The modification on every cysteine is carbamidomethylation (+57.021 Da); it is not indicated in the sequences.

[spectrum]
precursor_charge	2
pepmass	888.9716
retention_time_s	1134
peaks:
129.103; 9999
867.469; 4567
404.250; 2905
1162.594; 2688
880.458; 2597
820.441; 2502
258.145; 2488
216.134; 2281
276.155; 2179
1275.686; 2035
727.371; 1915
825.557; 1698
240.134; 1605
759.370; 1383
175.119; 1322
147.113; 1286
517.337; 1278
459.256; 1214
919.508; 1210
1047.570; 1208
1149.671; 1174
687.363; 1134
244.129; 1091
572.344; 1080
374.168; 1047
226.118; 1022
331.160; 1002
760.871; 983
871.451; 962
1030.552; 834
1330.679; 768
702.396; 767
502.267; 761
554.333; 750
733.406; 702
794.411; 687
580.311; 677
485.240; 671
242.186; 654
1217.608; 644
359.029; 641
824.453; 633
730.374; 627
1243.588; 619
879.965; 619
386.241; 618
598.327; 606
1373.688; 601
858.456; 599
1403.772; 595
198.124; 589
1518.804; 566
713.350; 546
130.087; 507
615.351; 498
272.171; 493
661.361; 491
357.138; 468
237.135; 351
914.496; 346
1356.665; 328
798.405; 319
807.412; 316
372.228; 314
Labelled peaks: 129.103: y1-H2O, 130.087: y1-NH3, 147.113: y1, 216.134: int KD-CO, 242.186: int KL, 244.129: int KD, 258.145: y2-H2O, 276.155: y2, 357.138: b3-NH3, 372.228: int KDK, 374.168: b3, 386.241: y3-H2O, 404.250: y3, 485.240: b4-NH3, 502.267: b4, 517.337: y4, 598.327: b5-NH3, 615.351: b5, 687.363: b12++, 702.396: y12++, 713.350: b6-NH3, 730.374: b6, 733.406: y6, 807.412: b14-NH3++, 820.441: y7, 879.965: precursor-H2O++, 880.458: precursor-NH3++, 919.508: y8, 1030.552: y9-NH3, 1047.570: y9, 1162.594: y10, 1243.588: b11-NH3, 1275.686: y11, 1356.665: b12-NH3, 1373.688: b12, 1403.772: y12, 1518.804: y13
Top hit: (carb)-SKDKLDQVSSEIKEK (near certain)
Modifications: carbamylation on the N-terminus | Elemental formula: C74H129N21O29 | Theoretical neutral mass: 1775.9265 Da | Backbone bonds with an ion: 12 of 14 | Protein: Very-long-chain 3-oxoacyl-CoA reductase (HSD17B12, Q53GQ0) | Location: 83-97 | Protein's organism: Homo sapiens | Measured neutral mass: 1775.929 Da | Residues whose order the peaks leave open: S1-K2, S10-E11

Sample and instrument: The sample material stems from Homo sapiens. Experimental condition: material: lung tissue; clinical group: lung squamous cell carcinoma tumor; method: label-free LC-MS/MS, Q Exactive, basic reversed-phase fractionation; fraction: bRPLC fraction 03. Cleaved with trypsin. Precursors were fragmented using HCD.